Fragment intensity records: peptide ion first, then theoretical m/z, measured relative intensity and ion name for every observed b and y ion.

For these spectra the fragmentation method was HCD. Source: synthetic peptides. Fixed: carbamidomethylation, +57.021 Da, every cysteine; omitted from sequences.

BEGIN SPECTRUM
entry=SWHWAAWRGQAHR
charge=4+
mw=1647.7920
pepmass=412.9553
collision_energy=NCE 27
m/z	Abundance	Ion
156.593	1.0	y2++
175.119	24.0	y1
192.111	1.0	y3++
274.119	10.0	b2
299.132	1.0	b4++
304.163	2.0	y7+++
312.178	5.0	y2
327.842	4.0	y8+++
334.651	2.0	b5++
351.521	1.0	y9+++
362.702	8.0	y6++
383.215	5.0	y3
411.178	16.0	b3
455.741	48.0	y7++
459.234	100.0	y11+++
491.260	79.0	y8++
521.261	24.0	y12+++
526.779	77.0	y9++
568.295	7.0	y5
597.257	2.0	b4
619.818	96.0	y10++
668.294	5.0	b5
669.318	1.0	b11++
688.348	8.0	y11++
END SPECTRUM

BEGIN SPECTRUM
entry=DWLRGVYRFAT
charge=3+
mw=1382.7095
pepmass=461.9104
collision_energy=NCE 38
m/z	Abundance	Ion
120.066	13.0	y1
191.103	3.0	y2
302.114	8.0	b2
485.267	14.0	y8++
494.272	6.0	y4
523.780	9.0	b8++
541.809	100.0	y9++
571.299	2.0	b4
597.314	2.0	b9++
628.320	3.0	b5
634.849	7.0	y10++
657.336	16.0	y5
756.404	2.0	y6
813.425	13.0	y7
END SPECTRUM

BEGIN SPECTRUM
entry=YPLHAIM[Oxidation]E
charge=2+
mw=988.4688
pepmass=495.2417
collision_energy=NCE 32
m/z	Abundance	Ion
148.060	58.0	y1
256.137	2.5	b4++
261.123	30.9	b2
291.655	9.9	b5++
295.096	100.0	y2
348.197	54.3	b6++
374.207	6.2	b3
408.180	9.9	y3
413.710	29.6	y7++
421.715	13.6	b7++
479.217	6.2	y4
511.266	23.5	b4
582.303	88.9	b5
616.276	19.8	y5
695.388	74.1	b6
729.360	22.2	y6
826.413	56.8	y7
842.423	14.8	b7
END SPECTRUM

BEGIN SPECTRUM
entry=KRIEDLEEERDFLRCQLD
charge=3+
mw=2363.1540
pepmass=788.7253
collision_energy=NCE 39
m/z	Abundance	Ion
134.045	15.0	y1
247.129	13.0	y2
264.169	2.0	b4++
285.203	26.0	b2
321.682	12.0	b5++
378.224	5.0	b6++
398.287	3.0	b3
442.745	4.0	b7++
507.267	6.0	b8++
527.330	20.0	b4
535.218	3.0	y4
571.788	3.0	b9++
611.803	23.0	y9++
642.357	100.0	b5
649.839	8.0	b10++
676.325	42.0	y10++
691.319	13.0	y5
707.352	45.0	b11++
740.846	11.0	y11++
755.441	14.0	b6
780.886	18.0	b12++
804.403	16.0	y6
837.428	17.0	b13++
861.909	36.0	y13++
884.484	27.0	b7
919.423	13.0	y14++
951.472	32.0	y7
983.944	6.0	y15++
995.494	12.0	b15++
1013.526	21.0	b8
1040.486	22.0	y16++
1059.523	3.0	b16++
1066.499	13.0	y8
1142.569	5.0	b9
END SPECTRUM

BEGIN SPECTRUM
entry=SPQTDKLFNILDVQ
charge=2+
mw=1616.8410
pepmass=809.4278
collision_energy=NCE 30
m/z	Abundance	Ion
147.076	100.0	y1
185.092	14.0	b2
246.145	51.0	y2
313.151	5.0	b3
361.172	7.0	y3
414.198	7.0	b4
474.256	8.0	y4
516.261	12.0	b9++
572.803	18.0	b10++
629.346	4.0	b11++
657.320	9.0	b6
686.859	42.0	b12++
736.393	4.0	b13++
770.404	18.0	b7
917.473	18.0	b8
1031.516	28.0	b9
1144.600	19.0	b10
1257.684	10.0	b11
1372.711	16.0	b12
END SPECTRUM

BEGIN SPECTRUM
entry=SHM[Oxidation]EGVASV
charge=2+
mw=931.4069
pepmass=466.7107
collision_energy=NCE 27
m/z	Abundance	Ion
118.086	39.0	y1
205.118	100.0	y2
225.098	9.0	b2
276.155	12.0	y3
279.602	2.0	b5++
329.137	5.0	b6++
364.655	9.0	b7++
372.134	8.0	b3
408.171	13.0	b8++
501.176	8.0	b4
558.198	19.0	b5
657.266	79.0	b6
728.303	93.0	b7
815.335	32.0	b8
END SPECTRUM

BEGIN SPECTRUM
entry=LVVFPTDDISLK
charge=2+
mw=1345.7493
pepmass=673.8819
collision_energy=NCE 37
m/z	Abundance	Ion
147.113	7.0	y1
213.160	100.0	b2
260.197	4.0	y2
312.228	19.0	b3
347.229	17.0	y3
444.737	20.0	y8++
460.313	14.0	y4
518.271	2.0	y9++
575.340	9.0	y5
690.367	9.0	y6
791.415	15.0	y7
888.467	53.0	y8
1035.536	15.0	y9
1134.604	8.0	y10
END SPECTRUM

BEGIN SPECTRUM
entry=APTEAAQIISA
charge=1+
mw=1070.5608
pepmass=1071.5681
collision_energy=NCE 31
m/z	Abundance	Ion
169.097	8.0	b2
177.087	3.0	y2
270.145	10.0	b3
290.171	2.0	y3
399.187	83.0	b4
470.225	81.0	b5
531.314	2.0	y5
541.262	59.0	b6
669.320	100.0	b7
782.404	49.0	b8
895.488	7.0	b9
END SPECTRUM

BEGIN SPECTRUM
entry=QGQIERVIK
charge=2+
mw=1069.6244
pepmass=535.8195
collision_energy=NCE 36
m/z	Abundance	Ion
147.113	100.0	y1
186.087	37.0	b2
260.197	31.5	y2
314.146	35.6	b3
356.690	8.2	b6++
406.225	15.1	b7++
462.767	49.3	b8++
515.366	43.8	y4
644.409	93.2	y5
712.374	8.2	b6
757.493	97.3	y6
811.442	28.8	b7
885.552	60.3	y7
924.526	26.0	b8
942.573	56.2	y8
END SPECTRUM

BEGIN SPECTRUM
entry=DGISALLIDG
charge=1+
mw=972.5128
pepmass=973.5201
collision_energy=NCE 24
m/z	Abundance	Ion
286.140	3.0	b3
304.150	2.0	y3
373.172	1.0	b4
417.234	3.0	y4
444.209	14.0	b5
530.318	6.0	y5
557.293	62.0	b6
601.356	2.0	y6
670.377	100.0	b7
688.388	2.0	y7
783.461	41.0	b8
898.488	9.0	b9
END SPECTRUM

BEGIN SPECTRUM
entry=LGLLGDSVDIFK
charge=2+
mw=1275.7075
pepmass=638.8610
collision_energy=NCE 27
m/z	Abundance	Ion
147.113	4.0	y1
171.113	12.0	b2
284.197	86.0	b3
294.181	11.0	y2
397.281	10.0	b4
407.265	5.0	y3
454.302	2.0	b5
497.266	7.0	y9++
522.292	6.0	y4
553.808	6.0	y10++
569.329	2.0	b6
621.361	3.0	y5
708.393	11.0	y6
823.420	13.0	y7
870.457	2.0	b9
880.441	100.0	y8
993.525	40.0	y9
1106.609	3.0	y10
1163.631	9.0	y11
END SPECTRUM

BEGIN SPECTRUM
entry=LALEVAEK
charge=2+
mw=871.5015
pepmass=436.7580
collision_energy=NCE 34
m/z	Abundance	Ion
147.113	31.0	y1
185.128	100.0	b2
276.155	43.0	y2
347.193	89.0	y3
446.261	82.0	y4
575.304	51.0	y5
688.388	96.0	y6
759.425	66.0	y7
END SPECTRUM